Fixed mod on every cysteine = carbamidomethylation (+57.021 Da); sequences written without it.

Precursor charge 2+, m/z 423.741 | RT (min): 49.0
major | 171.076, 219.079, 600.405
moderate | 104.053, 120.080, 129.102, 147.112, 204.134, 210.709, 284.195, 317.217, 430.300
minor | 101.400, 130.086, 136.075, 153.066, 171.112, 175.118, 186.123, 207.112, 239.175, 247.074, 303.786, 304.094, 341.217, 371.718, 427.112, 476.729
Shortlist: {"DMGLLLGK": "99%"}
PTMs: none | Molecular formula: C37H67N9O11S | Theoretical neutral mass: 845.4681 Da | Intensity explained: 64% | Source protein: Alanine--glyoxylate aminotransferase 2, mitochondrial (LOC116306337, A0A6P8J3S5) | Precursor neutral mass: 845.467 Da | Stretches of unproven order: D1-M2
Assigned peaks: 104.053 -> imm(M), 129.102 -> y1-H2O, 130.086 -> y1-NH3, 147.112 -> y1, 171.112 -> int GL, 186.123 -> y2-H2O, 204.134 -> y2, 219.079 -> a2, 247.074 -> b2, 284.195 -> int GLL, 304.094 -> b3, 317.217 -> y3, 430.300 -> y4, 600.405 -> y6

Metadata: The sample originates from Actinia fragacea. The sample: extract: SDT buffer protein extract, trypsin digest. The proteins underwent trypsin digestion. The instrument was Q Exactive HF, and the fragmentation method was HCD.